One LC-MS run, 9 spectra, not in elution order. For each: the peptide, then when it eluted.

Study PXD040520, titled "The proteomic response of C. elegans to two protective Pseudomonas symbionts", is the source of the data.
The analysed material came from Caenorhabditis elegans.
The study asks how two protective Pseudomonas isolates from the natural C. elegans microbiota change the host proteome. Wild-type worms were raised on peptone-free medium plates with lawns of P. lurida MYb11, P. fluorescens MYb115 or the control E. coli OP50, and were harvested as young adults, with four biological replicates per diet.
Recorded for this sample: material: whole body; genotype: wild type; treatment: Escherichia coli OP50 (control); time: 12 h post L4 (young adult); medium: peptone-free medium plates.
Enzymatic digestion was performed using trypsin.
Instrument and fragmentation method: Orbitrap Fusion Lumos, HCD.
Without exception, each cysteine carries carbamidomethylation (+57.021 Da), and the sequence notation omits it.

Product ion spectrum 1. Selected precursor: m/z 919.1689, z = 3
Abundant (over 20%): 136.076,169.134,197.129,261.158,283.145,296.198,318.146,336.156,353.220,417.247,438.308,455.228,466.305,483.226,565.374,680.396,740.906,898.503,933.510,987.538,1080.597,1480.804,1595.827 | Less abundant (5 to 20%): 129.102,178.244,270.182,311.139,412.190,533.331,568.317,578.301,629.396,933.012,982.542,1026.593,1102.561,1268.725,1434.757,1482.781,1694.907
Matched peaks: 261.16 (y2) | 417.25 (y4) | 629.40 (y6) | 898.50 (y9) | 1026.59 (y10) | 1268.73 (y12) | 1480.80 (y14) | 740.91 (y14 2+) | 1595.83 (y15) | 1694.91 (y16) | 933.01 (y18 2+) | 982.54 (y19 2+) | 1080.60 (y21 2+) | 336.16 (b3) | 483.23 (b4) | 129.10 (y1-H2O) | 318.15 (b3-H2O) | 578.30 (b5-H2O) | 455.23 (a4) | 169.13 (internal PV-CO) | 197.13 (internal PV) | 270.18 (internal VGL) | 283.15 (internal YF-CO) | 296.20 (internal PVV) | 311.14 (internal YF) | 353.22 (internal PVVG) | 412.19 (internal TYF) | 466.31 (internal PVVGL) | 565.37 (internal PVVGLV) | 136.08 (immonium Y) | 933.51 (y18 2+ 13C)
Peptide: ATYFLPVVGLVDPDELKPGDLVGVNK 99%
Elution time: 157.5 minutes

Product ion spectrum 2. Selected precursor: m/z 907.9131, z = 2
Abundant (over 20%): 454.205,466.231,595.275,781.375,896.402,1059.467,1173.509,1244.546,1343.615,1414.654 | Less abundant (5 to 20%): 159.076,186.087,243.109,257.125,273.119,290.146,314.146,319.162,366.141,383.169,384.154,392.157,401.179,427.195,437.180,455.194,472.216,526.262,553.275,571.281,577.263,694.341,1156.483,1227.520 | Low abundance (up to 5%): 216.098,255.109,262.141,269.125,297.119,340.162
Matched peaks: 262.14 (y2) | 319.16 (y3) | 466.23 (y4) | 595.28 (y5) | 694.34 (y6) | 781.38 (y7) | 896.40 (y8) | 1059.47 (y9) | 1173.51 (y10) | 1244.55 (y11) | 1343.62 (y12) | 1414.65 (y13) | 159.08 (b2) | 216.10 (b3) | 273.12 (b4) | 401.18 (b5) | 472.22 (b6) | 571.28 (b7) | 577.26 (y5-H2O) | 1156.48 (y10-NH3) | 1227.52 (y11-NH3) | 255.11 (b4-H2O) | 383.17 (b5-H2O) | 384.15 (b5-NH3) | 454.21 (b6-H2O) | 455.19 (b6-NH3) | 553.28 (b7-H2O) | 186.09 (internal GQ) | 243.11 (internal GGQ) | 257.13 (internal GQA) | 314.15 (internal AGGQ)
Peptide: SAGGQAVANYDSVEFGDK 99%
Elution time: 85.8 minutes

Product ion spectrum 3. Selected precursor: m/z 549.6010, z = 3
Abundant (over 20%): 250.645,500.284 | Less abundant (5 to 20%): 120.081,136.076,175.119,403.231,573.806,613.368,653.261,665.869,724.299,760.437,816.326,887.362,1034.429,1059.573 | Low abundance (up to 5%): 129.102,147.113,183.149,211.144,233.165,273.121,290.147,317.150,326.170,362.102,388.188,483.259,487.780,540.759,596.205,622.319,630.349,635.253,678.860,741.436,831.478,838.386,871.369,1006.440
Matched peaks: 175.12 (y1) | 290.15 (y2) | 403.23 (y3) | 500.28 (y4) | 250.65 (y4 2+) | 613.37 (y5) | 760.44 (y6) | 831.48 (y7) | 653.26 (b5) | 816.33 (b6) | 887.36 (b7) | 1034.43 (b8) | 273.12 (y2-NH3) | 483.26 (y4-NH3) | 635.25 (b5-H2O) | 1006.44 (a8) | 183.15 (internal LP-CO) | 211.14 (internal LP) | 326.17 (internal PID) | 362.10 (internal DMD) | 120.08 (immonium F) | 136.08 (immonium Y)
Peptide: YKDMDYAFLPIDR 99%
Elution time: 114.7 minutes

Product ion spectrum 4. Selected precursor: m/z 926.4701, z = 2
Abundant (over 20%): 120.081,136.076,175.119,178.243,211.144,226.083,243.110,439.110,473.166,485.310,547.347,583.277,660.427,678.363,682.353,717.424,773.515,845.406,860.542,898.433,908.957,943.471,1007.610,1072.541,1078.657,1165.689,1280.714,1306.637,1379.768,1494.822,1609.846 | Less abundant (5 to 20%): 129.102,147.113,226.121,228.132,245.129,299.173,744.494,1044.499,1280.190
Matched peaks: 147.11 (y1) | 547.35 (y5) | 660.43 (y6) | 773.52 (y7) | 860.54 (y8) | 1007.61 (y9) | 1078.66 (y10) | 1165.69 (y11) | 1280.71 (y12) | 1379.77 (y13) | 1494.82 (y14) | 1609.85 (y15) | 243.11 (b2) | 473.17 (b4) | 129.10 (y1-H2O) | 226.08 (b2-NH3) | 120.08 (immonium F)
Peptide: NQDDVDSAFSLISSLLK 99%
Elution time: 170.1 minutes

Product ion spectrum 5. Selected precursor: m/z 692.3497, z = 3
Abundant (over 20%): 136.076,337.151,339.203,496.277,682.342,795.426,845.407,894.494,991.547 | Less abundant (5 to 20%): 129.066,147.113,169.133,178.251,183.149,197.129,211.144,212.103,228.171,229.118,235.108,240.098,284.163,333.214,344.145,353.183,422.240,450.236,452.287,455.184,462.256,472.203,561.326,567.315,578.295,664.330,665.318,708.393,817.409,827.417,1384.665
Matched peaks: 147.11 (y1) | 333.21 (y3) | 462.26 (y4) | 561.33 (y5) | 708.39 (y6) | 795.43 (y7) | 894.49 (y8) | 991.55 (y9) | 496.28 (y9 2+) | 1384.67 (y12) | 240.10 (b2) | 337.15 (b3) | 450.24 (b4) | 578.30 (b5) | 228.17 (y2-H2O) | 212.10 (a2) | 422.24 (a4) | 169.13 (internal PV-CO) | 183.15 (internal PL-CO) | 197.13 (internal PV) | 211.14 (internal PL) | 229.12 (internal LD) | 235.11 (internal SF) | 284.16 (internal PVS) | 339.20 (internal QPL) | 344.15 (internal LDD) | 452.29 (internal PLQL) | 472.20 (internal QLDD) | 567.32 (internal PLQLD) | 682.34 (internal PLQLDD) | 136.08 (immonium Y)
Peptide: (-17.03)-QQPLQLDDYPVSFVESVK 99%
Elution time: 158.9 minutes

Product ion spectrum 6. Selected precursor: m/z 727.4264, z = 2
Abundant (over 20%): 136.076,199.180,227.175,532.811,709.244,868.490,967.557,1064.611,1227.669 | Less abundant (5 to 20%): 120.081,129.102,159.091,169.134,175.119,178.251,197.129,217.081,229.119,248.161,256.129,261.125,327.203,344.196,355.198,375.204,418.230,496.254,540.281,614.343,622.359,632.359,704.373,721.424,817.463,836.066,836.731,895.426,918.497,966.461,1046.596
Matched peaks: 248.16 (y2) | 622.36 (y5) | 721.42 (y6) | 868.49 (y7) | 967.56 (y8) | 1064.61 (y9) | 532.81 (y9 2+) | 1227.67 (y10) | 614.34 (y10 2+) | 227.18 (b2) | 129.10 (y1-H2O) | 1046.60 (y9-H2O) | 199.18 (a2) | 169.13 (internal PV-CO) | 197.13 (internal PV) | 261.13 (internal YP) | 344.20 (internal PVF) | 375.20 (internal NFL) | 704.37 (internal PVFVNF) | 120.08 (immonium F) | 136.08 (immonium Y)
Peptide: ILYPVFVNFLTK 99%
Elution time: 154.0 minutes

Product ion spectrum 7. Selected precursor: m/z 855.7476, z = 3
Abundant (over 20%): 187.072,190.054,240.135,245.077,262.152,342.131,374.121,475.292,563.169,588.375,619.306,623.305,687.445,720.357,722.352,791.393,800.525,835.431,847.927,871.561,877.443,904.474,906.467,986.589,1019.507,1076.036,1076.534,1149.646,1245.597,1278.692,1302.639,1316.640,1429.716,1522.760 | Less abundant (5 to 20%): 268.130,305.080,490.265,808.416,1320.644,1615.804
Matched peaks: 262.15 (y2) | 490.27 (y4) | 619.31 (y5) | 720.36 (y6) | 791.39 (y7) | 904.47 (y8) | 1019.51 (y9) | 1245.60 (y11) | 623.31 (y11 2+) | 1316.64 (y12) | 1429.72 (y13) | 1615.80 (y14) | 1076.04 (y19 2+) | 187.07 (b2) | 1320.64 (b12) | 268.13 (b3-H2O) | 1302.64 (b12-H2O) | 245.08 (internal ED) | 342.13 (internal PED) | 722.35 (internal PIMGHW)
Peptide: EGVEPIMGHWLAPEDLATELDSR 99%
Elution time: 146.3 minutes

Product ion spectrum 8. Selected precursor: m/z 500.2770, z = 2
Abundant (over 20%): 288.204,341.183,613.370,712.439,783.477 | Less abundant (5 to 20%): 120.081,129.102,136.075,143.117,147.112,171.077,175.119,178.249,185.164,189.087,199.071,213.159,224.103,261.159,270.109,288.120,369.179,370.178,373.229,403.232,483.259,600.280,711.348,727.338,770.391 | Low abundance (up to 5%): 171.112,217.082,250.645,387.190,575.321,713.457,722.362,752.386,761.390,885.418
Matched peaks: 175.12 (y1) | 288.20 (y2) | 403.23 (y3) | 250.65 (y4 2+) | 613.37 (y5) | 712.44 (y6) | 783.48 (y7) | 217.08 (b2) | 288.12 (b3) | 387.19 (b4) | 483.26 (y4-NH3) | 199.07 (b2-H2O) | 270.11 (b3-H2O) | 369.18 (b4-H2O) | 189.09 (a2) | 143.12 (internal AV-CO) | 171.11 (internal AV) | 185.16 (internal VL-CO) | 213.16 (internal VL)
Peptide: ESAVLPDIR 99%
Elution time: 82.9 minutes

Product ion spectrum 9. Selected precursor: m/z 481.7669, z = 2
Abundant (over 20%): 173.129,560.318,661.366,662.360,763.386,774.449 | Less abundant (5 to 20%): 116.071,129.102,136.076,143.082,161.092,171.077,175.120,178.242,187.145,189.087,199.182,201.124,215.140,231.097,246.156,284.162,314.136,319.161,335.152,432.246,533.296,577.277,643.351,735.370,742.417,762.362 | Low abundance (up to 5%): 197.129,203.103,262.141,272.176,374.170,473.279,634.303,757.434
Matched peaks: 175.12 (y1) | 246.16 (y2) | 473.28 (y4) | 560.32 (y5) | 661.37 (y6) | 774.45 (y7) | 189.09 (b2) | 643.35 (y6-H2O) | 171.08 (b2-H2O) | 284.16 (b3-H2O) | 161.09 (a2) | 187.15 (internal TL-CO) | 197.13 (internal TL-H2O) | 215.14 (internal TL)
Peptide: STLTSNLAR 99%
Elution time: 46.5 minutes